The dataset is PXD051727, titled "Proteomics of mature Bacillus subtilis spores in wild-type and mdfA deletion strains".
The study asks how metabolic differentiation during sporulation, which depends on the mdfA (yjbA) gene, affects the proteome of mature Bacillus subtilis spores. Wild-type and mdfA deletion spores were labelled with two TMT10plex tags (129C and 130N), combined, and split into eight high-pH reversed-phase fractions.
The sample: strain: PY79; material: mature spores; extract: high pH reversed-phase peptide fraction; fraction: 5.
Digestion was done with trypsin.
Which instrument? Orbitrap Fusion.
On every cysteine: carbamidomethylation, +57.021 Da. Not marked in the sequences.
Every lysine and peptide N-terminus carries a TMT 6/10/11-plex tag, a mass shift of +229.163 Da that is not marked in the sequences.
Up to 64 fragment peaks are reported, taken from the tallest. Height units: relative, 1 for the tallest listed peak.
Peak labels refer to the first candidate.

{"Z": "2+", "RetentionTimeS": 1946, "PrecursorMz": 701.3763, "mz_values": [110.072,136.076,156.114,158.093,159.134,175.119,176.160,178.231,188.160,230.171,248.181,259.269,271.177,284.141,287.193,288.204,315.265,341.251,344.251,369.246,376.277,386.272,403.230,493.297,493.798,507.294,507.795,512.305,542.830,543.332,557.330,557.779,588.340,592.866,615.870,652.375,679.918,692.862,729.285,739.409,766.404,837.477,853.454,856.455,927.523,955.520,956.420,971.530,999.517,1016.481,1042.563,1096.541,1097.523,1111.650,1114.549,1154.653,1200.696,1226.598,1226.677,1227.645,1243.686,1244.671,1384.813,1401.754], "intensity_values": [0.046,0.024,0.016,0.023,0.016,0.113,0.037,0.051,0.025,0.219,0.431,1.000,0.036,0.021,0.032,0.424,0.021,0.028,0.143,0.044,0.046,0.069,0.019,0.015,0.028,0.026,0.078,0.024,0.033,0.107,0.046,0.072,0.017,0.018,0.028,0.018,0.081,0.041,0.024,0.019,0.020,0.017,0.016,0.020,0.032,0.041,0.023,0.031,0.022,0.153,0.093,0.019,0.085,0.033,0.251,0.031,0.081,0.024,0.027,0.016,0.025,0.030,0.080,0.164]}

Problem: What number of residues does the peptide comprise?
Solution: 9 residues.

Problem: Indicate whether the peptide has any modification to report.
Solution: No modifications to list.

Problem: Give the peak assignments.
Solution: 175.119 (y_1 +R), 288.204 (y_2 +L), 403.230 (y_3 +D), 1016.481 (y_8), 386.272 (b_1 +R), 999.517 (b_6), 1114.549 (b_7 +D), 557.779 (b_7++), 1227.645 (b_8 +L), 158.093 (y_1-NH3), 271.177 (y_2-NH3), 652.375 (b_3-NH3), 739.409 (b_4-NH3), 853.454 (b_5-NH3), 1096.541 (b_7-H2O), 1097.523 (b_7-NH3), 971.530 (a_6), 692.862 (precursor-NH3++), 1401.754 (precursor), 729.285 (internal PWSNED), 230.171 (cleaved tag)

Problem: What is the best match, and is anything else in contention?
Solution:
1. RPWSNEDLR [99%]